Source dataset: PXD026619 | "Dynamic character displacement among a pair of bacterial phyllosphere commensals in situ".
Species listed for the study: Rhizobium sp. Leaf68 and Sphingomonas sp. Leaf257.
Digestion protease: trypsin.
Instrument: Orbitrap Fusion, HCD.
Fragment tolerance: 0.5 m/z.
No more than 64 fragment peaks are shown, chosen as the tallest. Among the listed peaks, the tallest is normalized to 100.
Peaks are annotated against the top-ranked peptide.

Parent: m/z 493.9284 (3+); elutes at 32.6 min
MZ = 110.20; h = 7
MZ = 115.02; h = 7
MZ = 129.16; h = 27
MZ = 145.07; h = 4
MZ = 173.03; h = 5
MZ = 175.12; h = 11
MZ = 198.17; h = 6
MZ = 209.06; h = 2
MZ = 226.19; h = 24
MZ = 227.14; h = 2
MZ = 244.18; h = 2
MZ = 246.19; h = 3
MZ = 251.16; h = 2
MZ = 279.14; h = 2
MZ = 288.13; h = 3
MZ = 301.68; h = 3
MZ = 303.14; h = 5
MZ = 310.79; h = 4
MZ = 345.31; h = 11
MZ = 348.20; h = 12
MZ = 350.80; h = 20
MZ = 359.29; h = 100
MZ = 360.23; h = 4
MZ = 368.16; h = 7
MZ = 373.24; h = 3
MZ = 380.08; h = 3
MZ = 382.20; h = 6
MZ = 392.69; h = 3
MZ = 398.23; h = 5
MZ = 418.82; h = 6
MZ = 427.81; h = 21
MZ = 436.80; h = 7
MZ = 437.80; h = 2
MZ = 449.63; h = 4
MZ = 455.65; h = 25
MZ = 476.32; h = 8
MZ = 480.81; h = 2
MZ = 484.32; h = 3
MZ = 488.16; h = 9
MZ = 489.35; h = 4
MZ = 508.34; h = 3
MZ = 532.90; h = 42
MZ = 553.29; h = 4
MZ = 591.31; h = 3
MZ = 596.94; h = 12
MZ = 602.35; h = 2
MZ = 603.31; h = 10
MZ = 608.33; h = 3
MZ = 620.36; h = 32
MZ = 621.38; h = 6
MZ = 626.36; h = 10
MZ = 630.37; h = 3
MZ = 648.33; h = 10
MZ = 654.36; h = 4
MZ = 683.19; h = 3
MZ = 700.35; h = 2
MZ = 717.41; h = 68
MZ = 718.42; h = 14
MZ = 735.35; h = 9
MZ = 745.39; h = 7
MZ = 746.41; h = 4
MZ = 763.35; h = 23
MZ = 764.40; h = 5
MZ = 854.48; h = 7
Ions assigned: 359.29 -> y6 2+, 717.41 -> y6, 532.90 -> y9 2+, 620.36 -> y5, 455.65 -> y12 3+, 763.35 -> b7, 427.81 -> y7 2+, 718.42 -> y6 isotope, 596.94 -> y10 2+, 345.31 -> y3, 175.12 -> y1, 626.36 -> b6, 603.31 -> y5-NH3, 488.16 -> precursor-H2O 3+, 745.39 -> b7-H2O, 854.48 -> y7, 110.20 -> immonium H, 621.38 -> y5 isotope, 382.20 -> b7 2+, 173.03 -> b2, 764.40 -> b7 isotope, 746.41 -> b7-H2O isotope, 145.07 -> a2, 654.36 -> y11 2+, 246.19 -> y2, 608.33 -> b6-H2O, 484.32 -> y8 2+, 288.13 -> b3, 602.35 -> y5-H2O
Sequence: DGDKPLHPQFVAR
Match probability: 99%
Elemental formula: C66H102N20O19
Theoretical neutral mass: 1478.7630 Da
Backbone bonds with an ion: 11 of 12
Measured neutral mass: 1478.763 Da
Order not fixed by the main ion series: Q9-F10